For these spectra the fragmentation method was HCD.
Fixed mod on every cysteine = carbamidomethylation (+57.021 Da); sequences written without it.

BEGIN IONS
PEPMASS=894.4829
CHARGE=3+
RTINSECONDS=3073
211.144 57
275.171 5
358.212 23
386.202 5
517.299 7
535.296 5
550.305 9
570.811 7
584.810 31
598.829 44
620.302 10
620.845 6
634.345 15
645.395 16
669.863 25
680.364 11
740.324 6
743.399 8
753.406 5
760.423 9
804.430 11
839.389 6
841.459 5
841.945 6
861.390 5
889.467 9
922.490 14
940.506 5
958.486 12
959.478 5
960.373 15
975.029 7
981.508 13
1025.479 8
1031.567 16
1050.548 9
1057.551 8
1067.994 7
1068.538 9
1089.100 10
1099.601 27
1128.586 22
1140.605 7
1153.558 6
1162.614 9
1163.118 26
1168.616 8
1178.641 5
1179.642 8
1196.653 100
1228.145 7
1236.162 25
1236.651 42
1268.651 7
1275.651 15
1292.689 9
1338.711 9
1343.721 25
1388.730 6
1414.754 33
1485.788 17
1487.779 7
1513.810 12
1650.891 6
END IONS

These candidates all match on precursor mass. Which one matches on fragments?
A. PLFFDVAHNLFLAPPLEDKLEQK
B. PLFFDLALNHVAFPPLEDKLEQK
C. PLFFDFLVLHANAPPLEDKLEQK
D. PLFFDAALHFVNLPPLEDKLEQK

Option B: PLFFDLALNHVAFPPLEDKLEQK.

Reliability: 0.99
Ion assignments: {"y2": 275.171, "y4": 517.299, "y5": 645.395, "y6": 760.423, "y7": 889.467, "y9": 1099.601, "y9++": 550.305, "y10": 1196.653, "y10++": 598.829, "y11": 1343.721, "y12": 1414.754, "y13": 1513.810, "y14": 1650.891, "y17++": 975.029, "y19++": 1089.100, "y20++": 1162.614, "y21++": 1236.162, "y22++": 1292.689, "b2": 211.144, "b3": 358.212, "b5": 620.302, "b7": 804.430, "b9": 1031.567, "b10": 1168.616, "b10++": 584.810, "b11++": 634.345, "b12": 1338.711, "b12++": 669.863, "b13": 1485.788, "b13++": 743.399, "y3-H2O": 386.202, "y10-H2O": 1178.641, "y10-NH3": 1179.642, "int(PPLEDK)": 680.364, "y20++ isotope": 1163.118}